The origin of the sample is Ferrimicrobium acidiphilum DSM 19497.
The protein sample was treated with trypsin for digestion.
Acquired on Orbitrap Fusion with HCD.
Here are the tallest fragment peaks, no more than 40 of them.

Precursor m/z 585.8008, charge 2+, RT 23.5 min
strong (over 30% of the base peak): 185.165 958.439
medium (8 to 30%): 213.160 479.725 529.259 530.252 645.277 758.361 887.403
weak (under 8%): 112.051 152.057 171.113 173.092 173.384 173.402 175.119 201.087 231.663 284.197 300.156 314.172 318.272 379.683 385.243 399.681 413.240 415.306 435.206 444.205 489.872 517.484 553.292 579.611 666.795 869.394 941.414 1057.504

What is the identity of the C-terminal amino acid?
That is arginine (R).

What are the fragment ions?
  171.113 internal-VA
  173.092 internal-AE-CO
  175.119 y1
  185.165 a2
  201.087 internal-AE
  213.160 b2
  284.197 b3
  300.156 internal-VAE
  314.172 internal-AEL
  379.683 y6 2+
  385.243 a4
  413.240 b4
  444.205 y7 2+
  479.725 y8 2+
  529.259 y9 2+
  530.252 y4
  645.277 y5
  758.361 y6
  869.394 y7-H2O
  887.403 y7
  941.414 y8-NH3
  958.439 y8
  1057.504 y9

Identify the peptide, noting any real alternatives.
IVAELDSMHR
Reliability: 99%
Other candidates: nothing close

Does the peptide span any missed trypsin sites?
None present.

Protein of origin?
Ribonuclease D (rnd, A0A0D8FRB8), residues 204 to 213.

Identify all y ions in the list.
y1, y4, y5, y6, y7, y8 and y9.